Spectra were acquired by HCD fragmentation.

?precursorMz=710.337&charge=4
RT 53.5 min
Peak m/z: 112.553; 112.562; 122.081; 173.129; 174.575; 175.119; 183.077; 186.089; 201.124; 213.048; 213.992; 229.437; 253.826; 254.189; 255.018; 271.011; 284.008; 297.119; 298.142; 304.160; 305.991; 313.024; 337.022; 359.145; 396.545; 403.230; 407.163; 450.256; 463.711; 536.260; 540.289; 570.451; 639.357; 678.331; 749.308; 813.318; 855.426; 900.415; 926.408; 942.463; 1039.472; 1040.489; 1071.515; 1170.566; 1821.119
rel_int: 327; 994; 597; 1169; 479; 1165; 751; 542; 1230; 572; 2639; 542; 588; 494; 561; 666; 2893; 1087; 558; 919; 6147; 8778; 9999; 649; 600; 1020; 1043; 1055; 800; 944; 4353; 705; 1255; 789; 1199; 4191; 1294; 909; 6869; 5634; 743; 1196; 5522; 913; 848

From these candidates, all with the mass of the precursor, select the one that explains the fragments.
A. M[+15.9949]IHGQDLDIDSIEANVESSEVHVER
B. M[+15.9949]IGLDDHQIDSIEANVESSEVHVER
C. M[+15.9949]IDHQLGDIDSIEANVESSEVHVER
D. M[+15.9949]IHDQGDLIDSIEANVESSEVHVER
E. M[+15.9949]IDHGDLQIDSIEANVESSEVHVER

D (M[+15.9949]IHDQGDLIDSIEANVESSEVHVER).

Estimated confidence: 99%
Ions assigned: int. SI-CO at 173.129, y1 at 175.119, int. QG at 186.089, int. SI at 201.124, y2 at 304.160, y3 at 403.230, b7 2+ at 407.163, b8 2+ at 463.711, y9 2+ at 536.260, y4 at 540.289, y5 at 639.357, y12 2+ at 678.331, b7 at 813.318, y7 at 855.426, y16 2+ at 900.415, b8 at 926.408, y8 at 942.463, b9 at 1039.472, y9 at 1071.515, y10 at 1170.566